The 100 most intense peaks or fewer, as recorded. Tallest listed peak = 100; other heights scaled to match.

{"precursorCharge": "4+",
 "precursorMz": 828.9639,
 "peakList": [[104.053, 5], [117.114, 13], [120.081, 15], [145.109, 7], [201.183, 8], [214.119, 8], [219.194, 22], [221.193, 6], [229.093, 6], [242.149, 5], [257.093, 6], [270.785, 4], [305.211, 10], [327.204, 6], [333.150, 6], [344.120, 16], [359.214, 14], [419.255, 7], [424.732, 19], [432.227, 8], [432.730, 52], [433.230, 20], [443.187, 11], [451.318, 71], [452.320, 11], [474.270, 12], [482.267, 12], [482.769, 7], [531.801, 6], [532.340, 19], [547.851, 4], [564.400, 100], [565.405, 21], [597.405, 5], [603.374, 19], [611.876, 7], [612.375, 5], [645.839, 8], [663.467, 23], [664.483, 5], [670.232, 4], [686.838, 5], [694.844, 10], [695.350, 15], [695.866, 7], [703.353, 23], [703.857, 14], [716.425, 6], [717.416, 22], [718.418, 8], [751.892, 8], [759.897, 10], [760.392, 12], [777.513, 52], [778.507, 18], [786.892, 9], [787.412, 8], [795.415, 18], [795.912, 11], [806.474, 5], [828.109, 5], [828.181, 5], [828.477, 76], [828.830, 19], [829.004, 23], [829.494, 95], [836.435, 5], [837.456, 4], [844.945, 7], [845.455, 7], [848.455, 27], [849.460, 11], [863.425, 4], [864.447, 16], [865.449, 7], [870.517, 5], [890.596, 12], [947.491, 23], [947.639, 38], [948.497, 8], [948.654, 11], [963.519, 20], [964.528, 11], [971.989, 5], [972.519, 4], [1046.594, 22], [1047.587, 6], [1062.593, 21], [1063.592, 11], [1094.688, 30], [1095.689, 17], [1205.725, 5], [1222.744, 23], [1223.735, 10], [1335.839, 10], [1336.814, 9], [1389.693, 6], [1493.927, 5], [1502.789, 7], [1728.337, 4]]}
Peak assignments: 564.400 (y2) | 451.318 (y1) | 777.513 (y4) | 1094.688 (y7) | 1222.744 (y8) | 663.467 (y3) | 717.416 (b4) | 565.405 (y2 13C) | 1062.593 (b7) | 963.519 (b6) | 603.374 (b3) | 532.340 (b2) | 1095.689 (y7 13C) | 864.447 (b5) | 344.120 (internal NND) | 117.114 (reporter) | 890.596 (y5) | 964.528 (b6 13C) | 1063.592 (b7 13C) | 443.187 (internal VNND) | 452.320 (y1 13C) | 305.211 (intact tag) | 1335.839 (y9) | 718.418 (b4 13C) | 214.119 (internal VN) | 432.227 (internal FGIN) | 865.449 (b5 13C) | 419.255 (b1) | 611.876 (y8^2) | 327.204 (internal INV) | 229.093 (internal NN) | 1205.725 (y8-NH3) | 612.375 (y8^2 13C) | 242.149 (internal IQ) | 104.053 (immonium M) | 547.851 (y7^2)
Best match: [iTRAQ8plex]-NIANM[Oxidation]VVNNDLAVMSAIQFGINVLK[iTRAQ8plex] [0.99]
PTMs: an iTRAQ 8-plex tag on the N-terminus, oxidation on M5 and an iTRAQ 8-plex tag on K25 | Formula: C132[13C]14H246N38[15N]2O42S2 | Calculated mass: 3311.8195 Da | Error: +2.1 ppm | Observed mass: 3311.826 Da | Residues whose order the peaks leave open: N8-A16, F19-G20

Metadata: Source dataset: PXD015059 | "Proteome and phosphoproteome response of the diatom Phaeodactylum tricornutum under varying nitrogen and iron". Source organism: Phaeodactylum tricornutum. Recorded for this sample: material: cells. Digestion enzyme: trypsin. Measurements were performed with LTQ Orbitrap Velos as the instrument.